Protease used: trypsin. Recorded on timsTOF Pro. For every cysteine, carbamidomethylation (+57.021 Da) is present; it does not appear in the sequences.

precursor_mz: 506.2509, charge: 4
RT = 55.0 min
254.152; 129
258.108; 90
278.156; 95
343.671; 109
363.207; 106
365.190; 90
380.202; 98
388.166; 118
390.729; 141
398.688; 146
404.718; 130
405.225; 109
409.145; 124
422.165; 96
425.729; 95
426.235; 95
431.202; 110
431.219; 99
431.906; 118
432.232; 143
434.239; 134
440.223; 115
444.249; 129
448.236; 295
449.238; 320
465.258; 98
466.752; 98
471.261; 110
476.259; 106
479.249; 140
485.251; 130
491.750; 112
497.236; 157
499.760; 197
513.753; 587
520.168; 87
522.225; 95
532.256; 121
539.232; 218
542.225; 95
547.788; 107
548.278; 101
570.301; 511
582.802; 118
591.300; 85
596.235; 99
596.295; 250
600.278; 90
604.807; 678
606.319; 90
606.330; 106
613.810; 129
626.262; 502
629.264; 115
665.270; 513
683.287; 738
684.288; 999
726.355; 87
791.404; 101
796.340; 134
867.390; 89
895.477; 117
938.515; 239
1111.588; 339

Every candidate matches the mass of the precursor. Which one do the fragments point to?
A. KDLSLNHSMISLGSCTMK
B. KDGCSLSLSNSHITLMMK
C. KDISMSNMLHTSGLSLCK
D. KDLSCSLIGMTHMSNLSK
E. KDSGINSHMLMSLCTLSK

A - KDLSLNHSMISLGSCTMK. Matching b and y ions: 12 for A, 2 for B, 1 for C, 1 for D and 1 for E.

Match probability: 99%
Marked peaks:
- 278.156: y(2)
- 398.688: y(7)(2+)
- 404.718: b(7)(2+)
- 426.235: b(4)-18
- 444.249: b(4)
- 448.236: b(8)(2+)
- 513.753: b(9)(2+)
- 539.232: y(4)
- 570.301: b(10)(2+)
- 604.807: b(11)-18(2+)
- 613.810: b(11)(2+)
- 626.262: y(5)
- 665.270: y(6)-18
- 683.287: y(6)
- 791.404: b(7)-17
- 895.477: b(8)